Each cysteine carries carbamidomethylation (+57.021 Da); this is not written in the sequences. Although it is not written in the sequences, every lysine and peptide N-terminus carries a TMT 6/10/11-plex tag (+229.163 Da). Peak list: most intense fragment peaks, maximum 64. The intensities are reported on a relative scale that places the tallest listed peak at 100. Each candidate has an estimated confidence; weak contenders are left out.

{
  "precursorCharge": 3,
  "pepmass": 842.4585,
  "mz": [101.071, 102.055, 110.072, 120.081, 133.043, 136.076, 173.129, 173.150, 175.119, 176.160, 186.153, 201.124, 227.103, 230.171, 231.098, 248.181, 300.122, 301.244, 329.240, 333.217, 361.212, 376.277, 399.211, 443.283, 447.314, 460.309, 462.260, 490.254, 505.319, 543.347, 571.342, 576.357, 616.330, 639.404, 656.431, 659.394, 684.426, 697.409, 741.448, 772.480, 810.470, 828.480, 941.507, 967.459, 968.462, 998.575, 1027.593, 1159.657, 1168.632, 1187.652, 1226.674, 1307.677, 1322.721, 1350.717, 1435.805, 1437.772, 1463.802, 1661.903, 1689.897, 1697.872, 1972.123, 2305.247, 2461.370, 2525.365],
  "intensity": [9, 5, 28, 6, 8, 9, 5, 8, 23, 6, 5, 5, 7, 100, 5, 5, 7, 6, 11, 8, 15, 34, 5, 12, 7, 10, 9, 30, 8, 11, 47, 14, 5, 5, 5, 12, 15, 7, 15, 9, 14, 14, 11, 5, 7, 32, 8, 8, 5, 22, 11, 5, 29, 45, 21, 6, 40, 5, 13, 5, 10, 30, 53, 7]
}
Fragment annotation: 102.06: imm. E; 136.08: imm. Y; 230.17: cleaved tag; 333.22: a1; 361.21: b1; 376.28: y1; 462.26: a2; 490.25: b2; 505.32: y2; 576.36: y3; 659.39: y4-CH4SO; 772.48: y5-CH4SO; 998.58: y7-CH4SO; 1159.66: a6; 1187.65: b6; 1322.72: a7; 1350.72: b7; 1435.81: a8; 1463.80: b8; 1661.90: a10; 1689.90: b10; 1972.12: y13-CH4SO; 2525.37: parent
Candidate peptides:
- MEPENKYLPELM[Oxidation]AEK, almost certain, 99%
Modifications: oxidation on M12; Theoretical neutral mass: 2524.3526 Da; Mass error: +0.4 ppm; Matched intensity: 51%; Cleavages seen: 9 of 14; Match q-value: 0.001; Protein: KH domain-containing, RNA-binding, signal transduction-associated protein 1 (KHDRBS1, Q07666); Measured neutral mass: 2524.354 Da

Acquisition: Material from Homo sapiens was analysed. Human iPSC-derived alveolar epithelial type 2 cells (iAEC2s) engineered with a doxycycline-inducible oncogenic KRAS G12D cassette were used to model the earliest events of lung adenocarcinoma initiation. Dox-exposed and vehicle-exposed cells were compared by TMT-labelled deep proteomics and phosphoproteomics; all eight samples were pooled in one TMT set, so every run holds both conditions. The proteins underwent trypsin digestion. Instrument: Q Exactive HF-X. Note that fragments of known charge are reported as if singly charged.